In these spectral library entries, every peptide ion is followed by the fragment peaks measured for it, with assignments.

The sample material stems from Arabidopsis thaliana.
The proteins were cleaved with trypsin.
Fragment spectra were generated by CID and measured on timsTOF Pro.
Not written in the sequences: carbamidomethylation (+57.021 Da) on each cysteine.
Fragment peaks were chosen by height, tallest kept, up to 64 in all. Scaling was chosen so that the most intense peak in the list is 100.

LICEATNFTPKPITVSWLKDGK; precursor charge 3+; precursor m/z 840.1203
200.189 1.3, 226.156 1.4, 319.161 1.2 <y3>
361.134 1.1, 376.220 1.1, 387.213 7.9 <b3>
389.204 1.2, 403.177 1.4, 429.241 1.1
447.265 1.8 <y4>, 484.275 1.4, 488.259 1.3 <a4>
516.238 1.4, 516.254 1.9 <b4>, 559.297 2.9 <a5>
560.349 1.1 <y5>, 567.760 1.0, 587.295 3.1 <b5>
616.229 1.3, 619.333 1.0, 622.362 5.6 <y11^2>
646.276 1.1, 688.349 2.7 <b6>, 713.348 1.1
720.444 1.1, 723.285 1.6, 734.940 2.4 <y13^2>
734.953 4.0, 735.438 5.5, 754.057 2.3
765.069 11.7, 785.372 5.1 <b7-NH3>, 785.468 3.3 <y14^2>
833.474 4.1 <y7>, 858.990 3.2 <y15^2>, 882.833 1.1
916.042 2.3, 917.034 2.2, 926.457 1.1
949.489 1.2, 965.013 1.2, 967.076 2.5
1002.582 5.4, 1068.111 1.5, 1093.078 1.2
1103.349 1.1, 1129.593 1.1, 1146.602 15.4 <y20^2>
1147.100 26.0 <y20^2 iso1>, 1148.601 4.0, 1243.733 2.0 <y11>
1244.724 7.8, 1932.105 14.8 <y17>, 2003.125 23.4 <y18>
2132.162 21.5 <y19>, 2256.181 2.9, 2274.191 13.0 <y20-H2O>
2294.201 48.3, 2315.251 4.7 <b20>, 2405.274 14.3 <y21>
2461.172 1.8, 2500.412 5.4, 2518.370 100.0 <precursor>
2519.485 6.1
Confidence: almost certain